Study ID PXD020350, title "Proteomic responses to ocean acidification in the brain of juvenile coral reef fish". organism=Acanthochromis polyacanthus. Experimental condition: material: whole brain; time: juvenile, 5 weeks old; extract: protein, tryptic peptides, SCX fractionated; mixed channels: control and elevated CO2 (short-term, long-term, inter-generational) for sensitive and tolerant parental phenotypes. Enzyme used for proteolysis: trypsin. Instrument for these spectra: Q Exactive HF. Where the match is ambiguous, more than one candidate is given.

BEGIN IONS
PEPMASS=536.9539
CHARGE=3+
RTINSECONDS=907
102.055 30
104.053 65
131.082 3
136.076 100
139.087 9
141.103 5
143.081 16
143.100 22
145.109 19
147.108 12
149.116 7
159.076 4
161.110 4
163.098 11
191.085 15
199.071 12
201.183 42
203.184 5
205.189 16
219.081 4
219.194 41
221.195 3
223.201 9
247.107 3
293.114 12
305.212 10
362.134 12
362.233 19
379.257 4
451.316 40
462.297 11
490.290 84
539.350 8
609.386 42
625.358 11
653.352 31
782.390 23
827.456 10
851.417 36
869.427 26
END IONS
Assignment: [iTRAQ8plex]-GQYESMASK[iTRAQ8plex]
Estimated confidence: 99%
Runners-up: none close
Calculated mass: 1607.8439 Da; Precursor error: -2.5 ppm; Explained intensity: 69%; Bond coverage: 7 of 8; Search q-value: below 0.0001; Protein's organism: Acanthochromis polyacanthus; Residues the ladder does not order: A7-S8
Interpreted peaks: 136.076 = imm Y, 490.290 = b2, 104.053 = imm M, 609.386 = y3, 451.316 = y1, 851.417 = b5-18, 653.352 = b3, 102.055 = imm E, 869.427 = b5, 782.390 = b4, 362.233 = b1, 191.085 = int(SM-28), 293.114 = int(YE), 625.358 = a3, 462.297 = a2, 305.212 = whole tag, 827.456 = y5, 219.081 = int(SM), 159.076 = int(AS), 131.082 = int(AS-28)